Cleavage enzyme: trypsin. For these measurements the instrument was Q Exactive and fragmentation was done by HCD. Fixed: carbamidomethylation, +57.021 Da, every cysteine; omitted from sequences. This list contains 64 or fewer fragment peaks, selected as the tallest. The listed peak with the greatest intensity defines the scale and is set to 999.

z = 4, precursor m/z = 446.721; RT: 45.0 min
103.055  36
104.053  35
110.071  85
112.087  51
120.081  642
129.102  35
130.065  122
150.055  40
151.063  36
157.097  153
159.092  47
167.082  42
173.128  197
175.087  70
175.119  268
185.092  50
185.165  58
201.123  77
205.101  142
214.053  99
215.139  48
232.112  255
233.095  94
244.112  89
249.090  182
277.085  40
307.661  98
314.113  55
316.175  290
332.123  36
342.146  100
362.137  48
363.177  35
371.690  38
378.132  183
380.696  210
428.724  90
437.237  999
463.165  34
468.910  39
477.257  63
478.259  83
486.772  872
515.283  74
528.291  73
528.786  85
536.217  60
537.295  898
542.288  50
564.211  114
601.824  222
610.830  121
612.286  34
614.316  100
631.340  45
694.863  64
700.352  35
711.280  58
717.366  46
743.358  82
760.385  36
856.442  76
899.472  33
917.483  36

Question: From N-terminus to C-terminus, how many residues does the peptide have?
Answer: A total of 13 residues.

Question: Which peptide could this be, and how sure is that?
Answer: TM[Oxidation]EWFTVLEHYRR
Conf.: 99%
Not ruled out: none in contention

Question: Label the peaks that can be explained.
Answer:
104.053  immonium M
110.071  immonium H
112.087  immonium R-NH3
120.081  immonium F
159.092  immonium W
173.128  internal TV-CO
175.119  y1
185.092  b2-CH4SO
201.123  internal TV
249.090  b2
277.085  internal M[Oxidation]E
307.661  y4-NH3(2+)
316.175  y4(2+)
371.690  y5-H2O(2+)
378.132  b3
380.696  y5(2+)
428.724  y6-NH3(2+)
437.237  y6(2+)
463.165  internal M[Oxidation]EW
477.257  y3-NH3
478.259  y7-NH3(2+)
486.772  y7(2+)
528.291  y8-H2O(2+)
528.786  y8-NH3(2+)
536.217  a4
537.295  y8(2+)
564.211  b4
601.824  y9-H2O(2+)
610.830  y9(2+)
614.316  y4-NH3
631.340  y4
694.863  y10-H2O(2+)
711.280  b5
743.358  y5-NH3
760.385  y5
856.442  y6-NH3

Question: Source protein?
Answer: Myosin-binding protein C, cardiac-type (MYBPC3, Q14896), residues 1109 to 1121.

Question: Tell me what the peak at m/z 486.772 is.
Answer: The annotation at m/z 486.772 is y7(2+), which stands for the last 7 residues (VLEHYRR), charge 2+.